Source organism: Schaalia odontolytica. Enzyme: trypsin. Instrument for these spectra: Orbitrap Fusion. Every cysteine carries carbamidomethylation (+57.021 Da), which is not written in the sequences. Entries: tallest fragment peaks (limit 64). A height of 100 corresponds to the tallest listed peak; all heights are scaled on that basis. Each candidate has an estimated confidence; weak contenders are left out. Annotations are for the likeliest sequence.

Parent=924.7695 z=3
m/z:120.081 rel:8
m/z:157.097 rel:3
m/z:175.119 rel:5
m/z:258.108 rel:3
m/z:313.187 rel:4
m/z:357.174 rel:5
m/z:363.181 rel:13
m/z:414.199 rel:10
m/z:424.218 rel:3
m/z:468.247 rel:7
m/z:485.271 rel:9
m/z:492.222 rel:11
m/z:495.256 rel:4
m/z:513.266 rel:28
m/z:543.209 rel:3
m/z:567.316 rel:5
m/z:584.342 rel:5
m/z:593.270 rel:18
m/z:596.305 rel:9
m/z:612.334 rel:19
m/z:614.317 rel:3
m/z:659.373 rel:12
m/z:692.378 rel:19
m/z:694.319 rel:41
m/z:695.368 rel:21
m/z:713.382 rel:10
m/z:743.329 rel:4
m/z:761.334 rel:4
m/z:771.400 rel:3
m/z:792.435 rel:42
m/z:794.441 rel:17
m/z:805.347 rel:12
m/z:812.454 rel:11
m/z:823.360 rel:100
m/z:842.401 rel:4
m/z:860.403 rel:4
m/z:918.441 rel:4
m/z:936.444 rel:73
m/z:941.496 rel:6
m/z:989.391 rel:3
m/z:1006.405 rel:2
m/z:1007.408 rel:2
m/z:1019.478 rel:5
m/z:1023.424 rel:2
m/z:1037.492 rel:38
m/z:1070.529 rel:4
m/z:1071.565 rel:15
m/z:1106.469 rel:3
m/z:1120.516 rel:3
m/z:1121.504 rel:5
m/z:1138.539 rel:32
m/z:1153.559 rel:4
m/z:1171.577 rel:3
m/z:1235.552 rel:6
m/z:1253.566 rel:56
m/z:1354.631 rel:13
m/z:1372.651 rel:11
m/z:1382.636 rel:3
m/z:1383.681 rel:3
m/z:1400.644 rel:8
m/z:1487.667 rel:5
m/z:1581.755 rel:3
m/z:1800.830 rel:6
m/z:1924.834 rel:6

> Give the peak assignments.
120.081 -> immonium F; 157.097 -> b2; 175.119 -> y1; 258.108 -> internal-GAE; 357.174 -> b4; 363.181 -> y3; 414.199 -> b5; 485.271 -> a6; 492.222 -> y4; 495.256 -> b6-H2O; 513.266 -> b6; 584.342 -> a7; 593.270 -> y5; 612.334 -> b7; 694.319 -> y6; 695.368 -> b8-H2O; 713.382 -> b8; 794.441 -> b9-H2O; 805.347 -> y7-H2O; 812.454 -> b9; 823.360 -> y7; 918.441 -> y8-H2O; 936.444 -> y8; 941.496 -> b10; 1019.478 -> y9-H2O; 1037.492 -> y9; 1070.529 -> b11; 1120.516 -> y10-H2O; 1121.504 -> y10-NH3; 1138.539 -> y10; 1153.559 -> b12-H2O; 1171.577 -> b12; 1235.552 -> y11-H2O; 1253.566 -> y11; 1354.631 -> b14-H2O; 1372.651 -> b14; 1382.636 -> y12-H2O; 1400.644 -> y12; 1487.667 -> y13

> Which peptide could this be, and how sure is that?
VGAEGVVTVEETNSFDTTLETTEGMR (confident, 99%)

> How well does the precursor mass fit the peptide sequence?
Error in ppm: +2.1 (calculated m/z 924.7675).

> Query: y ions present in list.
y1, y3, y4, y5, y6, y7, y8, y9, y10, y11, y12 and y13.

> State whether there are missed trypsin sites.
Count: 0.